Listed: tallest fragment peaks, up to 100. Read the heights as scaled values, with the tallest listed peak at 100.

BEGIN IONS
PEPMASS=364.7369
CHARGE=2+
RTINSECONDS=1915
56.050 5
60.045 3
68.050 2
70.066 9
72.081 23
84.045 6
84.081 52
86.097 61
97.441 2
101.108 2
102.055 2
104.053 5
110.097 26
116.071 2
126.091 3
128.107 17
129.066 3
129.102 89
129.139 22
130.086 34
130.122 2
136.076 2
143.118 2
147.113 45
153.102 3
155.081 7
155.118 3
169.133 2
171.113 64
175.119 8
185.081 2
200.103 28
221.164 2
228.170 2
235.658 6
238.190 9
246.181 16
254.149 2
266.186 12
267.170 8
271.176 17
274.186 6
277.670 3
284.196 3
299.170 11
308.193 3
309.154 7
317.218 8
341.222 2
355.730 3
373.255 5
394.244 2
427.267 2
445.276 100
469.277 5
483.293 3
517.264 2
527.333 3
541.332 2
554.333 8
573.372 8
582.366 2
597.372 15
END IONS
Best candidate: [+42.0106]-LKGAAVK
Confidence: highly likely
Mods: acetylation on the N-terminus
Calculated mass: 727.4592 Da
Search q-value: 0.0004
Source protein: Calcium/calmodulin-dependent protein kinase type II subunit alpha (Camk2a, P11798)
Organism: Mus musculus
Measured neutral mass: 727.459 Da
Assigned peaks:
y1+: 147.11
y2+: 246.18
y3+: 317.22
y5+: 445.28
y6+: 573.37
b2+: 284.20
b3+: 341.22
b5+: 483.29
b6+: 582.37
y1-H2O+: 129.10
y1-NH3+: 130.09
y2-H2O+: 228.17
b2-H2O+: 266.19
b2-NH3+: 267.17
b4-H2O+: 394.24
a1+: 128.11
parent-H2O++: 355.73
int GA: 129.07
int AV-CO: 143.12
int AV: 171.11
int GAA: 200.10
int GAAV: 299.17
imm(V): 72.08
imm(K-NH3): 84.08
imm(L/I): 86.10
imm(K): 101.11

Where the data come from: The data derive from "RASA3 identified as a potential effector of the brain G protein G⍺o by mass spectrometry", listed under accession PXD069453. The sample was sourced from Mus musculus. Experimental condition: material: whole brain lysate immunoprecipitate; treatment: control IgG IP; extract: gel plug in-gel tryptic digest. For digestion, trypsin was used. The data come from Q Exactive Plus.